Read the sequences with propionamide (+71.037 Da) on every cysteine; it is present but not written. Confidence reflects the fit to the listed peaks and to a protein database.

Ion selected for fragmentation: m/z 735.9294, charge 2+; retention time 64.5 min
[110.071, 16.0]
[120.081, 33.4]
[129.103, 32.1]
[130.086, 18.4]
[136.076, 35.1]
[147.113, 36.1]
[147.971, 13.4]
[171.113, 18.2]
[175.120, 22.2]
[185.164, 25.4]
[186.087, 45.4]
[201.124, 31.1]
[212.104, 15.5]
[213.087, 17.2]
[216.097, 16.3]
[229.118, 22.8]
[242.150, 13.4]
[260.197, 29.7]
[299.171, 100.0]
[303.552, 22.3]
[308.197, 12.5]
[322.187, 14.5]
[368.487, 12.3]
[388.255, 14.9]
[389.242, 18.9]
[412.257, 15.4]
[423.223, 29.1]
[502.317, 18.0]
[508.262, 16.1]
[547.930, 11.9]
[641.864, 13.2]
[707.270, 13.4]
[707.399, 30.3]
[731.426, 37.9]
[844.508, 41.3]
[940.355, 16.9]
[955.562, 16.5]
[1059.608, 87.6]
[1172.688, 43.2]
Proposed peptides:
#1 IGQLSQLTQLELK | 99%
PTMs: none; Molecular formula: C65H115N17O21; Calculated mass: 1469.8453 Da; Explained intensity: 60%; Neutral mass: 1469.844 Da; Residues whose order the peaks leave open: I1-G2, S5-Q6, T8-Q9
Peak labels:
m/z 147.113: y1
m/z 260.197: y2
m/z 389.242: y3
m/z 502.317: y4
m/z 731.426: y6
m/z 844.508: y7
m/z 1059.608: y9
m/z 1172.688: y10
m/z 171.113: b2
m/z 299.171: b3
m/z 412.257: b4
m/z 129.103: y1-H2O
m/z 130.086: y1-NH3
m/z 641.864: y11-H2O++
m/z 186.087: internal GQ
m/z 201.124: internal LS
m/z 216.097: internal SQ
m/z 242.150: internal QL

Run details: The specimen is from Bos taurus. Conditions of this sample: strain: German Holstein; material: kidney cortex and medulla; medium: total mixed ration, 15% crude protein. Proteolytic enzyme: trypsin. Measurements were performed with Q Exactive HF as the instrument.